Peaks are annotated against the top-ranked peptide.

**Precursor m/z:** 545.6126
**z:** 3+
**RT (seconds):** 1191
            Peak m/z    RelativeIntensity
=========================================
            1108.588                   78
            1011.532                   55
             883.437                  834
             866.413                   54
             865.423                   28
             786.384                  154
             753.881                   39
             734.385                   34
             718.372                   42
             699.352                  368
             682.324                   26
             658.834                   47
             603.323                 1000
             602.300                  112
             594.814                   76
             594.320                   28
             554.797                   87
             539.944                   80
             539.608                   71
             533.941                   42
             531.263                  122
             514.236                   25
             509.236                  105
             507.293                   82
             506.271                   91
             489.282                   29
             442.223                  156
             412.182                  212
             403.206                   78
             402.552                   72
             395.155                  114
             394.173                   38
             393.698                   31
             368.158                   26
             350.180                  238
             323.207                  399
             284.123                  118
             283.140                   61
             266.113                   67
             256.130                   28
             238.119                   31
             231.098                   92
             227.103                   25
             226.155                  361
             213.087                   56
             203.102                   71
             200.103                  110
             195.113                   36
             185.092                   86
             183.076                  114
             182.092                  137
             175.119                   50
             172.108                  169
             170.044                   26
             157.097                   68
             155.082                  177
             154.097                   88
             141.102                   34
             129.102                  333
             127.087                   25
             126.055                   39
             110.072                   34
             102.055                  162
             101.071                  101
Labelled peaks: 175.119 y1 +R, 403.206 y3 +NN, 531.263 y4 +Q, 602.300 y5 +A, 699.352 y6 +P, 350.180 y6²⁺, 786.384 y7 +S, 393.698 y7²⁺, 883.437 y8 +P, 442.223 y8²⁺, 1011.532 y9 +K, 506.271 y9²⁺, 1108.588 y10 +P, 554.797 y10²⁺, 603.323 y11²⁺ +P, 718.372 y13²⁺ +TE, 753.881 y14²⁺ +A, 200.103 b2 +QA, 514.236 y4-NH3, 682.324 y6-NH3, 865.423 y8-H2O, 866.413 y8-NH3, 594.320 y11-H2O²⁺, 594.814 y11-NH3²⁺, 658.834 y12-H2O²⁺, 182.092 b2-H2O, 183.076 b2-NH3, 283.140 b3-H2O, 284.123 b3-NH3, 412.182 b4-H2O, 509.236 b5-H2O, 734.385 b7-H2O, 101.071 a1, 172.108 a2, 539.608 parent-H2O³⁺, 157.097 internal-PS-CO, 185.092 internal-PS, 195.113 internal-PP, 203.102 internal-TE-CO, 213.087 internal-TE-H2O, 226.155 internal-PK, 227.103 internal-EP, 231.098 internal-TE, 238.119 internal-SPA-H2O, 256.130 internal-SPA, 323.207 internal-PPK, 507.293 internal-PPKPS, 102.055 imm(E), 539.944 parent-H2O³⁺ 13C
Interpretation: QATEPPKPSPAQNNR
Reliability: confident
Modifications: none | Calculated mass: 1633.8172 Da | Share of listed intensity explained: 85% | Bonds covered: 12 of 14 | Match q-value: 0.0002 | Observed mass: 1633.816 Da | Stretches of unproven order: T3-E4

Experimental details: This sample is of Drosophila melanogaster origin. Enzyme used for proteolysis: trypsin. Mass spectrometer Q Exactive, fragmentation HCD.